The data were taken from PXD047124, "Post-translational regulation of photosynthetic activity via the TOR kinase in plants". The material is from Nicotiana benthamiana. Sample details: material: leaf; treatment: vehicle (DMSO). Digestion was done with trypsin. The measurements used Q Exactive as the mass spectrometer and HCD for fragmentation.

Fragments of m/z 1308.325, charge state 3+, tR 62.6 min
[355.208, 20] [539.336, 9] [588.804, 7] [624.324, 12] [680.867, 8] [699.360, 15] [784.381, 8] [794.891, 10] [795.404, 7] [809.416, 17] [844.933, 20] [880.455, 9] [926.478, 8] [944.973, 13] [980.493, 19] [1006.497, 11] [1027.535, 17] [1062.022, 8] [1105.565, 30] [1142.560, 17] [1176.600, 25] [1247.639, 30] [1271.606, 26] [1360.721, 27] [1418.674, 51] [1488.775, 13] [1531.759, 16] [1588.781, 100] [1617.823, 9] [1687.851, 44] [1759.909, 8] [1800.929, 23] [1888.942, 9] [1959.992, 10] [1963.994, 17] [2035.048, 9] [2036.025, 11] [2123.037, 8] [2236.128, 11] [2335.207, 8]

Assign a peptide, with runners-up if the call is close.
  TDLRFQSSAVAALQEAAEAYLVGLFEDTNLC[Carbamidomethyl]AIHAK (very high)

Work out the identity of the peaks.
* 355.208 = y3+ +HAK
* 539.336 = y5+ +AI
* 699.360 = y6+ +C[Carbamidomethyl]
* 1027.535 = y9+ +TNL
* 1142.560 = y10+ +D
* 1271.606 = y11+ +E
* 1418.674 = y12+ +F
* 1531.759 = y13+ +L
* 1588.781 = y14+ +G
* 794.891 = y14++
* 1687.851 = y15+ +V
* 1800.929 = y16+ +L
* 1963.994 = y17+ +Y
* 2035.048 = y18+ +A
* 1006.497 = b9+
* 1105.565 = b10+ +V
* 1176.600 = b11+ +A
* 588.804 = b11++
* 1247.639 = b12+ +A
* 624.324 = b12++
* 1360.721 = b13+ +L
* 680.867 = b13++
* 1488.775 = b14+ +Q
* 1617.823 = b15+ +E
* 809.416 = b15++
* 844.933 = b16++ +A
* 1759.909 = b17+ +A
* 880.455 = b17++
* 1888.942 = b18+ +E
* 944.973 = b18++
* 1959.992 = b19+ +A
* 980.493 = b19++
* 2123.037 = b20+ +Y
* 1062.022 = b20++
* 2236.128 = b21+ +L
* 2335.207 = b22+ +V